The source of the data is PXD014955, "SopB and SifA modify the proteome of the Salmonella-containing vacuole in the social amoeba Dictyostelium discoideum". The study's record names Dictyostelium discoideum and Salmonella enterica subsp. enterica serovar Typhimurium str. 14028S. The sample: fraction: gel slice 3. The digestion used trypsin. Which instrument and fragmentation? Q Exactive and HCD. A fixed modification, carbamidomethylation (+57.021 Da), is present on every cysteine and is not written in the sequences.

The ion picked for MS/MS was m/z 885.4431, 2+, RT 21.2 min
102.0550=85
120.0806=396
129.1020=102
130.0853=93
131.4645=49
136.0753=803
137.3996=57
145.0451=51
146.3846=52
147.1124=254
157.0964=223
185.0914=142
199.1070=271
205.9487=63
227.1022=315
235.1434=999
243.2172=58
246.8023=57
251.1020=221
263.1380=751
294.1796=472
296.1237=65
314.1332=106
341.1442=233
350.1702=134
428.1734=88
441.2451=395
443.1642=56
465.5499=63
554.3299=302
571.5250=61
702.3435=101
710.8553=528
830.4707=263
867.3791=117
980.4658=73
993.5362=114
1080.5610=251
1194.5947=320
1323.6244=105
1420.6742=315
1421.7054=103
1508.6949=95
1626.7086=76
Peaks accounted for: 147.1124 y1 +K; 294.1796 y2 +F; 441.2451 y3 +F; 554.3299 y4 +L; 830.4707 y6 +YI; 993.5362 y7 +Y; 1080.5610 y8 +S; 1194.5947 y9 +N; 710.8553 y11 2+ +PE; 263.1380 b2 +VY; 350.1702 b3 +S; 129.1020 y1-H2O; 130.0853 y1-NH3; 702.3435 y11-NH3 2+; 235.1434 a2; 157.0964 int SP-CO; 185.0914 int SP; 199.1070 int PE-CO; 227.1022 int PE; 251.1020 int YS; 296.1237 int SPE-H2O; 314.1332 int SPE; 341.1442 int PEN; 428.1734 int SPEN; 102.0550 imm E; 120.0806 imm F; 136.0753 imm Y
Top candidate: VYSPENSYYILFFK (confidence 99%)
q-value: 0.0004
Protein match: Aminopeptidase (DDB_G0273419, Q557I4)
Measured neutral mass: 1768.872 Da